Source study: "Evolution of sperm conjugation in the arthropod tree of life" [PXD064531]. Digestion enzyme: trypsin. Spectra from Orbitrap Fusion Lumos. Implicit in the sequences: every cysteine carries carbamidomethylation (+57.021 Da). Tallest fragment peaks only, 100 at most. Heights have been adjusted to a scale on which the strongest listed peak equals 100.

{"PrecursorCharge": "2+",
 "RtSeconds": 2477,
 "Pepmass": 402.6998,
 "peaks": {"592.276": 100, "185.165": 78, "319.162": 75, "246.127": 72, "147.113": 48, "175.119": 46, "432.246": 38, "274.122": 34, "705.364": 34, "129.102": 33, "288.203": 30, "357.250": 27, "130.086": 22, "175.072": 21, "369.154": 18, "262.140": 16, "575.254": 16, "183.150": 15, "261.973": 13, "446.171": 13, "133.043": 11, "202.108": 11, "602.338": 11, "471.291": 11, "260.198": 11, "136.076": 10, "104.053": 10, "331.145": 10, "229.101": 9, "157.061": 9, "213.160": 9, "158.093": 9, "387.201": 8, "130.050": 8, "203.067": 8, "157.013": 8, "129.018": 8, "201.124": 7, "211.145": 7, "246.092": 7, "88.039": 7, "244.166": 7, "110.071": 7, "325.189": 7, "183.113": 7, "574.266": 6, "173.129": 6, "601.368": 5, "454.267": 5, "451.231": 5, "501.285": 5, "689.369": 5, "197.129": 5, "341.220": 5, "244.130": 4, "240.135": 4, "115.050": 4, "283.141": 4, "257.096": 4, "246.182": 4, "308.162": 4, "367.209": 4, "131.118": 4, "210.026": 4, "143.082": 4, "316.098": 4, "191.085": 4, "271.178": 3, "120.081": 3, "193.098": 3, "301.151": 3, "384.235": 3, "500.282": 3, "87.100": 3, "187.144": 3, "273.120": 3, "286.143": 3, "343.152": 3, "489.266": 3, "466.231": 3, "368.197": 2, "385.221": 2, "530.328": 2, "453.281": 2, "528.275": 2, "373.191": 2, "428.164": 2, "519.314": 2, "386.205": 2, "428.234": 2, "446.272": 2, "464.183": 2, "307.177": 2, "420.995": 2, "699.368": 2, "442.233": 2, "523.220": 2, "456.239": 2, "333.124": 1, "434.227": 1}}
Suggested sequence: DSMNPIK
Match confidence: 99%
Other contenders: none close
Mods: none; Formula: C33H57N9O12S; Monoisotopic mass: 803.3847 Da; Explained intensity: 20%; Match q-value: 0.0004; Protein: Inorganic pyrophosphatase (g.23626, A0A1B6EPR7)
Annotation:
  147.113 y(1)
  260.198 y(2)
  357.250 y(3)
  471.291 y(4)
  602.338 y(5)
  689.369 y(6)
  203.067 b(2)
  129.102 y(1)-H2O
  130.086 y(1)-NH3
  453.281 y(4)-H2O
  454.267 y(4)-NH3
  316.098 b(3)-H2O
  88.039 a(1)
  175.072 a(2)
  104.053 Imm-M
Another precursor seems to contribute: VICIGDK/2 at m/z 402.72, with b(2) 213.160, y(2) 262.140, y(3) 319.162, b(3) 373.191, y(4) 432.246, y(5) 592.276, y(6) 705.364